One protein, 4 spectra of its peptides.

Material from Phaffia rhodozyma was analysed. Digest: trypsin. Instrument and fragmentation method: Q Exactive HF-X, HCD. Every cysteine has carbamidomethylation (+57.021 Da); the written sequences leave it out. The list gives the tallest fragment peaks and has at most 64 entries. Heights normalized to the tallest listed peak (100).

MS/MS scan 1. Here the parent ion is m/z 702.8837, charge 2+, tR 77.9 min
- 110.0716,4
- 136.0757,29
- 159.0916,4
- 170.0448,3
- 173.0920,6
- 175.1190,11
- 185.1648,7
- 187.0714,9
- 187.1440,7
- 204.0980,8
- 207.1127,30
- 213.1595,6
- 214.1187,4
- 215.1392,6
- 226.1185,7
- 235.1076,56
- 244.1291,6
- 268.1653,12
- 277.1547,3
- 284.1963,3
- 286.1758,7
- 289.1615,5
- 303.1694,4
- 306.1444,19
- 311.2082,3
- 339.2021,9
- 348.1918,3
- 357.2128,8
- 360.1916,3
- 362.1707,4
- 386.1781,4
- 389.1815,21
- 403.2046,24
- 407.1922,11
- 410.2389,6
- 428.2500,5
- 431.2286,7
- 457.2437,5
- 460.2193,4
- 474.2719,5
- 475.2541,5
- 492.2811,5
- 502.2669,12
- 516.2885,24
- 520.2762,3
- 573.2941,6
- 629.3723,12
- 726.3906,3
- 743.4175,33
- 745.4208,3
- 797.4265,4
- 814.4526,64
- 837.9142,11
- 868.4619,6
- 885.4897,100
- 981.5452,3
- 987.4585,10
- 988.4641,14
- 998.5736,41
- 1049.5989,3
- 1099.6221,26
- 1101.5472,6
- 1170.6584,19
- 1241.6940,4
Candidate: YAATLAANLINNR, probability 99%
Ions assigned: 136.0757 = imm. Y | 173.0920 = internal-AT | 175.1190 = y1 | 187.1440 = internal-TL-CO | 207.1127 = a2 | 215.1392 = internal-TL | 226.1185 = internal-AAT-H2O | 235.1076 = b2 | 244.1291 = internal-AAT | 268.1653 = internal-ATL-H2O | 286.1758 = internal-ATL | 289.1615 = y2 | 306.1444 = b3 | 357.2128 = internal-AATL | 386.1781 = y3-NH3 | 389.1815 = b4-H2O | 403.2046 = y3 | 407.1922 = b4 | 492.2811 = a5 | 502.2669 = b5-H2O | 516.2885 = y4 | 520.2762 = b5 | 629.3723 = y5 | 726.3906 = y6-NH3 | 743.4175 = y6 | 797.4265 = y7-NH3 | 814.4526 = y7 | 868.4619 = y8-NH3 | 885.4897 = y8 | 981.5452 = y9-NH3 | 998.5736 = y9 | 1099.6221 = y10 | 1170.6584 = y11 | 1241.6940 = y12

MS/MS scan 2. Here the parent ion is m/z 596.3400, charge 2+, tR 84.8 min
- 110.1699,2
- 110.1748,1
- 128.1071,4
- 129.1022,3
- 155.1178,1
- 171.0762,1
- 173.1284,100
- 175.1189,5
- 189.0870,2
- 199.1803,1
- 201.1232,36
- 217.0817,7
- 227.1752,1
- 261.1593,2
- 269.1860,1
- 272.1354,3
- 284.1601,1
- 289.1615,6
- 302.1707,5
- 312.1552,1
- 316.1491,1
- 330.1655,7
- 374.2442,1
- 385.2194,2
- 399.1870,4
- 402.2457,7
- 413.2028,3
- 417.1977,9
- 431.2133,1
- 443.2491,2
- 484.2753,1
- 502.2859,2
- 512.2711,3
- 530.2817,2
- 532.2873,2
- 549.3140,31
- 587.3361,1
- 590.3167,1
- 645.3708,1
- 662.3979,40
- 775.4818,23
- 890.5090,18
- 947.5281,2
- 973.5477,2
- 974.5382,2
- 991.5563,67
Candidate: TVTDIIFLNR, probability 99%
Ions assigned: 173.1284 = a2 | 175.1189 = y1 | 189.0870 = internal-TD-CO | 199.1803 = internal-II-CO | 201.1232 = b2 | 217.0817 = internal-TD | 227.1752 = internal-II | 261.1593 = internal-IF | 272.1354 = y2-NH3 | 284.1601 = b3-H2O | 289.1615 = y2 | 302.1707 = b3 | 312.1552 = internal-TDI-H2O | 316.1491 = internal-VTD | 330.1655 = internal-TDI | 374.2442 = internal-IIF | 385.2194 = y3-NH3 | 399.1870 = b4-H2O | 402.2457 = y3 | 417.1977 = b4 | 443.2491 = internal-TDII | 502.2859 = a5 | 512.2711 = b5-H2O | 530.2817 = b5 | 532.2873 = y4-NH3 | 549.3140 = y4 | 587.3361 = precursor-H2O^2 | 645.3708 = y5-NH3 | 662.3979 = y5 | 775.4818 = y6 | 890.5090 = y7 | 973.5477 = y8-H2O | 974.5382 = y8-NH3 | 991.5563 = y8

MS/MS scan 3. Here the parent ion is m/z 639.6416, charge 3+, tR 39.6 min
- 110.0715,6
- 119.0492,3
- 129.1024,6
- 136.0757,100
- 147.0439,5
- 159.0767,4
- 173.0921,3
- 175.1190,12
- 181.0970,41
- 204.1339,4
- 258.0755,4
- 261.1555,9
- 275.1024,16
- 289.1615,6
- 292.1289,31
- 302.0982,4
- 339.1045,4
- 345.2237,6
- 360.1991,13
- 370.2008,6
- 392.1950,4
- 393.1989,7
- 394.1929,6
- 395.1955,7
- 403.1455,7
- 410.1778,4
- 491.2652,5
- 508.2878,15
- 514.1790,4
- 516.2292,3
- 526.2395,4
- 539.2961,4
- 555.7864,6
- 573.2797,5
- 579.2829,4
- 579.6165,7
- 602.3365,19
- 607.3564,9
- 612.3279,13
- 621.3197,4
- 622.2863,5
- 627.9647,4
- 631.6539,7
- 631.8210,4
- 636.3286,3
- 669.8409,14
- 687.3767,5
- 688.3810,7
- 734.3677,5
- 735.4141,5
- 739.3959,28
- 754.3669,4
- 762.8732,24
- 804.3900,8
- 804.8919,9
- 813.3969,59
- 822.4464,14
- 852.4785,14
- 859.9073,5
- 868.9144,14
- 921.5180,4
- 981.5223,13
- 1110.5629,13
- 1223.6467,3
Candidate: YQTGEDLEELHK(gg)ANR, probability 99%
Ions assigned: 110.0715 = imm. H | 136.0757 = imm. Y | 159.0767 = internal-TG | 175.1190 = y1 | 275.1024 = b2-NH3 | 289.1615 = y2 | 292.1289 = b2 | 302.0982 = internal-GED | 360.1991 = y3 | 370.2008 = y5^2 | 403.1455 = internal-TGED | 491.2652 = y7^2 | 555.7864 = y8^2 | 602.3365 = y4 | 612.3279 = y9^2 | 669.8409 = y10^2 | 734.3677 = y11^2 | 739.3959 = y5 | 754.3669 = y12-NH3^2 | 762.8732 = y12^2 | 804.3900 = y13-H2O^2 | 804.8919 = y13-H2O^2+i | 813.3969 = y13^2 | 852.4785 = y6 | 868.9144 = y14-NH3^2 | 981.5223 = y7 | 1110.5629 = y8 | 1223.6467 = y9

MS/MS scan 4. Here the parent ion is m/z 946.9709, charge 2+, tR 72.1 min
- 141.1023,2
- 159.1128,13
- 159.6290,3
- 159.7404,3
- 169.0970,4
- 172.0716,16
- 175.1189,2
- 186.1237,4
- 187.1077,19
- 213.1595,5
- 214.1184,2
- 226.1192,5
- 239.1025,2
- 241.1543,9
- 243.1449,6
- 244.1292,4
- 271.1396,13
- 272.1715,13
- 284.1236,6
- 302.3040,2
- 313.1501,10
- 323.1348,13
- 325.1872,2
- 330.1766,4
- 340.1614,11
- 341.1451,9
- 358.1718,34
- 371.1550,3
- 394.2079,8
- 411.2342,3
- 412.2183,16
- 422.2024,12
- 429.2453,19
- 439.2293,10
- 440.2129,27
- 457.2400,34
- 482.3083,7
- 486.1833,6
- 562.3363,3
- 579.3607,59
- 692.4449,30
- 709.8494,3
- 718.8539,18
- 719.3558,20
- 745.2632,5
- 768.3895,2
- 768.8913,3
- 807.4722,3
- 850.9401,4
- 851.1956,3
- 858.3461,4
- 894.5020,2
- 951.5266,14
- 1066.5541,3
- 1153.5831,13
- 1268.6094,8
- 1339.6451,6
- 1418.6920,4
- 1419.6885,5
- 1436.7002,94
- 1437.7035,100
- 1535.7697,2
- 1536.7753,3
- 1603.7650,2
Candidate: SVGNVPADSDGSDLPPLPR, probability 99%
Ions assigned: 159.1128 = a2 | 169.0970 = b2-H2O | 172.0716 = internal-GN | 175.1189 = y1 | 186.1237 = internal-NV-CO | 187.1077 = b2 | 214.1184 = internal-NV | 226.1192 = b3-H2O | 244.1292 = b3 | 271.1396 = internal-VGN | 272.1715 = y2 | 284.1236 = internal-PAD | 330.1766 = a4 | 340.1614 = b4-H2O | 341.1451 = b4-NH3 | 358.1718 = b4 | 371.1550 = internal-PADS | 429.2453 = a5 | 439.2293 = b5-H2O | 440.2129 = b5-NH3 | 457.2400 = b5 | 482.3083 = y4 | 486.1833 = internal-PADSD | 562.3363 = y5-NH3 | 579.3607 = y5 | 692.4449 = y6 | 709.8494 = y14-H2O^2 | 718.8539 = y14^2 | 719.3558 = y14^2+i | 768.3895 = y15^2 | 768.8913 = y15^2+i | 807.4722 = y7 | 894.5020 = y8 | 951.5266 = y9 | 1066.5541 = y10 | 1153.5831 = y11 | 1268.6094 = y12 | 1339.6451 = y13 | 1418.6920 = y14-H2O | 1419.6885 = y14-H2O+i | 1436.7002 = y14 | 1437.7035 = y14+i | 1535.7697 = y15 | 1536.7753 = y15+i | 1603.7650 = b17-H2O

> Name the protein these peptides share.
Elongation factor 3 (A0A0F7SH72).

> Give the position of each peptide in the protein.
SVGNVPADSDGSDLPPLPR (314-332), YAATLAANLINNR (363-375), TVTDIIFLNR (610-619), YQTGEDLEELHKANR (766-780).

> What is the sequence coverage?
covered=57; length=1040 residues; coverage=5%